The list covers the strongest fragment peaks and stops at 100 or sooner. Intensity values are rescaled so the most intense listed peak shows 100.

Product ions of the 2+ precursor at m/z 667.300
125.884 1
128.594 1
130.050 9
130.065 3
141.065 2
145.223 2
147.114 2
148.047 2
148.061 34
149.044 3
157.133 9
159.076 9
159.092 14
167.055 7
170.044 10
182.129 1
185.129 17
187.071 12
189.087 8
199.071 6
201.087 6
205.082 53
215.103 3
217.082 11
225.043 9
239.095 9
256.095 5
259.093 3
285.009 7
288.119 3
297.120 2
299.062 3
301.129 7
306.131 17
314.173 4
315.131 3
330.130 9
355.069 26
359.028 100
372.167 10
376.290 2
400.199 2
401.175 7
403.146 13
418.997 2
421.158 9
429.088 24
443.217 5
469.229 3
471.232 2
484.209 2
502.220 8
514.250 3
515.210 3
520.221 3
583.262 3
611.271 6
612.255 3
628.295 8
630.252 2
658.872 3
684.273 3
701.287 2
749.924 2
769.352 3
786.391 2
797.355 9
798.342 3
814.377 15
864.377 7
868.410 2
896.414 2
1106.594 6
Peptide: IAEEANWVDTGE
Confidence: firm, 99%
Mods: none; Calculated monoisotopic mass: 1332.5834 Da; Intensity explained: 55%; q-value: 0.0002; Order not fixed by the main ion series: I1-A2
Fragment assignments: 130.050 = y1-H2O, 141.065 = int TG-H2O, 148.061 = y1, 157.133 = a2, 159.076 = int TG, 159.092 = W immonium, 185.129 = b2, 187.071 = y2-H2O, 189.087 = int DT-CO, 199.071 = int DT-H2O, 201.087 = int AE, 205.082 = y2, 215.103 = int VD, 217.082 = int DT, 259.093 = int EE, 288.119 = y3-H2O, 297.120 = int EAN-H2O, 301.129 = int NW, 306.131 = y3, 314.173 = b3, 315.131 = int EAN, 330.130 = int AEE, 372.167 = int ANW, 400.199 = int NWV, 403.146 = y4-H2O, 421.158 = y4, 443.217 = b4, 471.232 = int ANWV, 502.220 = y5-H2O, 514.250 = b5, 520.221 = y5, 611.271 = b6-NH3, 628.295 = b6, 797.355 = b7-NH3, 814.377 = b7, 896.414 = b8-NH3

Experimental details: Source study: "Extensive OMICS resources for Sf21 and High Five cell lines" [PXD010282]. The study's record names Spodoptera frugiperda and Trichoplusia ni. Conditions of this sample: strain: High Five; material: cells; extract: tryptic peptides, high pH reversed-phase prefractionated; method: MaxQuant Andromeda peak list, HCD FTMS. enzyme=trypsin. Multiply charged fragments may be listed at their singly charged m/z, since the data were charge-deconvoluted.